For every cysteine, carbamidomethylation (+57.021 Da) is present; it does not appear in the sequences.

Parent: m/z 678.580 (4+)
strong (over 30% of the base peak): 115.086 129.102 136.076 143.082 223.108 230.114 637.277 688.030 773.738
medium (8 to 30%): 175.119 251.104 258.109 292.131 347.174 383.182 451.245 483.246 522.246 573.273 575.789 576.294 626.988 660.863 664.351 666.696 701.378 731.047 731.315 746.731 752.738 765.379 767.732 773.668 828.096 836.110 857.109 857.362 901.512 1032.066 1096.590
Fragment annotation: 175.119 [y1], 383.182 [y6++], 143.082 [b2], 230.114 [b3], 115.086 [a2], 136.076 [imm Y]
Suggested sequence: AASYQEALARLEEEGQSLKDEM(+15.99)AR
Posterior probability: 90%
Next best: none in contention
PTMs: oxidation on M22
Monoisotopic mass: 2710.2868 Da

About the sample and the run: Derived from Homo sapiens. Sample details: clinical group: histologically normal; time: adult; material: frontal cortex; extract: basic reversed-phase peptide fractionation; method: basic reversed-phase fractionation, LTQ Orbitrap Elite; fraction: 19. Fragmentation was done with HCD.